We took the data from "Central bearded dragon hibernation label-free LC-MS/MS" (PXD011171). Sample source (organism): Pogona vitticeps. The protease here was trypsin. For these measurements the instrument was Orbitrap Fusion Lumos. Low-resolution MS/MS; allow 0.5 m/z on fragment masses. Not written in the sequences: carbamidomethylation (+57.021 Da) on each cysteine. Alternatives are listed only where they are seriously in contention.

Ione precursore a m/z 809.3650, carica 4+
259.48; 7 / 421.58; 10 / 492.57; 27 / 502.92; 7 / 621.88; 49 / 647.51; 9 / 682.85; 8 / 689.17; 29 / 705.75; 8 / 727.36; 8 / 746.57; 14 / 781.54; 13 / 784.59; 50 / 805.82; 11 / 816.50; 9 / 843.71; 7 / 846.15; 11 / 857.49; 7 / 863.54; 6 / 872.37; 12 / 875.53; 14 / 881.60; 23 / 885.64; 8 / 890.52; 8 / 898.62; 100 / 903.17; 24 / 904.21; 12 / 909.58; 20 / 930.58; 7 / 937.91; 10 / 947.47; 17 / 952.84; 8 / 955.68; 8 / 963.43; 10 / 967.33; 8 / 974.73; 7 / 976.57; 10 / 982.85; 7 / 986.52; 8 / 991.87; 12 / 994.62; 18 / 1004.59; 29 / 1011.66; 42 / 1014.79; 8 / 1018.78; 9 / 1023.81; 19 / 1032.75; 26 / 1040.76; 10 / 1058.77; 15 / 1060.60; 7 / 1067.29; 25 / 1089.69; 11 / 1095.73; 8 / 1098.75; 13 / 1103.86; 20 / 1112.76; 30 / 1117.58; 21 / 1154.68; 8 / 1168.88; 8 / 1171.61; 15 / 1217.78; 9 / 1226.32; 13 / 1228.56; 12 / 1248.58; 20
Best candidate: MKEEEVEELMKGQEDSNGCINYEAFVR 0.99
PTMs: only the fixed ones
Elemental formula: C135H212N36O50S3
Intensity explained: 55%
Cleavages seen: 16 of 26
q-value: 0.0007
Source protein: Calglandulin (MYL1, A0A6J0SRC1)
Protein positions: 158-184
Species: Pogona vitticeps
Precursor neutral mass: 3233.431 Da
Order not fixed by the main ion series: M1-E5, K11-Q13, D15-N17, F25-R27
Assigned peaks: 421.58 (y3) | 492.57 (y4) | 502.92 (b8^2+) | 647.51 (b5) | 746.57 (b6) | 781.54 (b13^2+) | 784.59 (y6) | 846.15 (b14^2+) | 857.49 (b7-H2O) | 872.37 (b22^3+) | 875.53 (b7) | 881.60 (y7-NH3) | 898.62 (y7) | 976.57 (a8) | 986.52 (b8-H2O) | 1004.59 (b8) | 1011.66 (y8) | 1023.81 (b18-H2O^2+) | 1032.75 (b18^2+) | 1089.69 (a9) | 1112.76 (b19^2+) | 1117.58 (b9) | 1154.68 (y9-NH3) | 1171.61 (y9) | 1226.32 (b21^2+) | 1228.56 (y10) | 1248.58 (b10)